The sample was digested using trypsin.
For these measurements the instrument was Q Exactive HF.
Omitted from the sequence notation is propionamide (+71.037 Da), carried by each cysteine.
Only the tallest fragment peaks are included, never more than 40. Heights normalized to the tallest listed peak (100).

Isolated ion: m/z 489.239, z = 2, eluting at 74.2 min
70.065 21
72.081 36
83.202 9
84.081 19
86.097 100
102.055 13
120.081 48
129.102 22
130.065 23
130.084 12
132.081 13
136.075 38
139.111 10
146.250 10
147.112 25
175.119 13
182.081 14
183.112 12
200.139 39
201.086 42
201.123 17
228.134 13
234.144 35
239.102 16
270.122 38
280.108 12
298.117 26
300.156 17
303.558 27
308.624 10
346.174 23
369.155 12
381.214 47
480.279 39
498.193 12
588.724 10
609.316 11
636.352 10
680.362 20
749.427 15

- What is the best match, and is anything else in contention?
  [-17.0265]-QWAEVFSK (99%)

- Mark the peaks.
  147.112 is y1, 234.144 is y2, 381.214 is y3, 480.279 is y4, 609.316 is y5, 680.362 is y6, 298.117 is b2, 369.155 is b3, 498.193 is b4, 129.102 is y1-18, 130.084 is y1-17, 280.108 is b2-18, 270.122 is a2, 201.086 is int. AE, 300.156 is int. AEV, 72.081 is immonium V, 84.081 is immonium K-17, 102.055 is immonium E, 120.081 is immonium F

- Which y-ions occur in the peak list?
  y1, y2, y3, y4, y5 and y6.